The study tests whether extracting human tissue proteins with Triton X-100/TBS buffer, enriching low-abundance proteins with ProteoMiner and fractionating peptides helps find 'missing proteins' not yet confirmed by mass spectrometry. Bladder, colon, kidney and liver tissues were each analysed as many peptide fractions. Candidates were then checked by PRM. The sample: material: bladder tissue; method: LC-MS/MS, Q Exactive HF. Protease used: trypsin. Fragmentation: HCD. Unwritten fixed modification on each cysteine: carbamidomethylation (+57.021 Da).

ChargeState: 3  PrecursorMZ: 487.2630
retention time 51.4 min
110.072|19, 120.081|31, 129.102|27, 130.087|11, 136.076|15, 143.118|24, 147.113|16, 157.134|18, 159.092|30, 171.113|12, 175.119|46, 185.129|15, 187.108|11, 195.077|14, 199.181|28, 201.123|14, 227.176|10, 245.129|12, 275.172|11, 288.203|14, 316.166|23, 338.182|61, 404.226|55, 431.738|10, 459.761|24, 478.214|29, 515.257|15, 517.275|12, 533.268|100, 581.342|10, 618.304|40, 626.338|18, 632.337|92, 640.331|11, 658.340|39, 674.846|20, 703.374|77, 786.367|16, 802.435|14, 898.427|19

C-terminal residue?
That is arginine (R).

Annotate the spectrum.
175.119 -> y1 +R, 404.226 -> y3 +TQ, 533.268 -> y4 +E, 632.337 -> y5 +V, 703.374 -> y6 +A, 802.435 -> y7 +V, 185.129 -> b2 +LA, 658.340 -> b7, 515.257 -> y4-H2O, 640.331 -> b7-H2O, 157.134 -> a2, 143.118 -> internal VA-CO, 171.113 -> internal VA, 201.123 -> internal SL

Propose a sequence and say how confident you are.
LAGSLTDVAVETQR, probability 0.99